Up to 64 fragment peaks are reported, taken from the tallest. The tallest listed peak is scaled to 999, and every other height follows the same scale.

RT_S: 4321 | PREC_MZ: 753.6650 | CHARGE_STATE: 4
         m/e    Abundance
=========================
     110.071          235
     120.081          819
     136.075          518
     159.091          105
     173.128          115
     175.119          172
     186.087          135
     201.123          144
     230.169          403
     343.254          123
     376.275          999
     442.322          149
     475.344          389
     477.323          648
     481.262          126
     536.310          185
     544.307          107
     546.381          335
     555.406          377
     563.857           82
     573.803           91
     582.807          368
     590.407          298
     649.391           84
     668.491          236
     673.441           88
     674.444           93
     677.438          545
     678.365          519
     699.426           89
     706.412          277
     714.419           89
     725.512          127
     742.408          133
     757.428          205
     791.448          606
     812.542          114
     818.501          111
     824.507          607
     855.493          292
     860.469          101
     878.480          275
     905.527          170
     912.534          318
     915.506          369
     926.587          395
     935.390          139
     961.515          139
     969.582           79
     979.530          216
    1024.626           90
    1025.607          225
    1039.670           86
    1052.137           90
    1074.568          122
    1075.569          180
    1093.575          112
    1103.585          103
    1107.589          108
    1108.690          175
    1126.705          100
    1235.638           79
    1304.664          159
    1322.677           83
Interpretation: [TMT6plex]-VLILGSGGLSIGQAGEFDYSGSQAVK[TMT6plex] (99%)
Mods: a TMT 6/10/11-plex tag on the N-terminus and a TMT 6/10/11-plex tag on K26
Chemical formula: C129[13C]8H221N31[15N]2O42
Explained intensity: 36%
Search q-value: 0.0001
Protein match: Carbamoyl-phosphate synthase [ammonia], mitochondrial (Cps1, Q8C196)
Measured neutral mass: 3010.631 Da
Order not fixed by the main ion series: V1-L2, I11-Y19, S20-S22
What each peak is: y(1) at 376.275, y(2) at 475.344, y(3) at 546.381, y(4) at 674.444, y(7) at 905.527, b(2) at 442.322, b(3) at 555.406, b(4) at 668.491, b(5) at 725.512, b(6) at 812.542, b(8) at 926.587, b(9) at 1039.670, b(10) at 1126.705, b(10)-H2O at 1108.690, immonium F at 120.081, immonium Y at 136.075, tag ion at 230.169

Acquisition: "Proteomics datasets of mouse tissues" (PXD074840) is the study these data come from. The sample material stems from Mus musculus. Conditions of this sample: strain: C57BL/6N; sex: male and female mixed in TMT set. Protein digestion was performed with trypsin. Note that the data were acquired on Orbitrap Exploris 240 with HCD fragmentation.